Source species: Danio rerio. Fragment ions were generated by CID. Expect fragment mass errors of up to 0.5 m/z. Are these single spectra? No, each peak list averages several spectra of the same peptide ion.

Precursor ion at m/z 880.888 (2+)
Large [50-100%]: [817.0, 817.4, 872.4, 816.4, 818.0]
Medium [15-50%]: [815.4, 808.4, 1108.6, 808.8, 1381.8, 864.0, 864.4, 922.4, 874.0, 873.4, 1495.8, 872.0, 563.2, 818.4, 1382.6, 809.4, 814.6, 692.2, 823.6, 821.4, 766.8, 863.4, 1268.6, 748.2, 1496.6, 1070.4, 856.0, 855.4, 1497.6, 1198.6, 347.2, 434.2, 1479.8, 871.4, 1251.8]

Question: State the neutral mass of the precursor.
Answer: Subtract 1.00728 from the m/z and multiply the result by 2: 1759.761 Da.

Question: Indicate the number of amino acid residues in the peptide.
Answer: Number of residues: 14.

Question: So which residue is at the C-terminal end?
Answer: Arginine [R].

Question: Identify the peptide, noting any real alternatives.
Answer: KHNLC(+57.02)GETEEEQMR 0.99

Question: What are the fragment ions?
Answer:
434.2  y3 +QMR
563.2  y4 +E
821.4  y6 +EE
922.4  y7 +T
1108.6  y9 +GE
1268.6  y10 +C(+57.02)
1381.8  y11 +L
1495.8  y12 +N
817.0  y13^2 +H
1198.6  b10
692.2  y5 or b6-H2O
872.0  prec-H2O^2

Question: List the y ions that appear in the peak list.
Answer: y3, y4, y6, y7, y9, y10, y11, y12 and y13.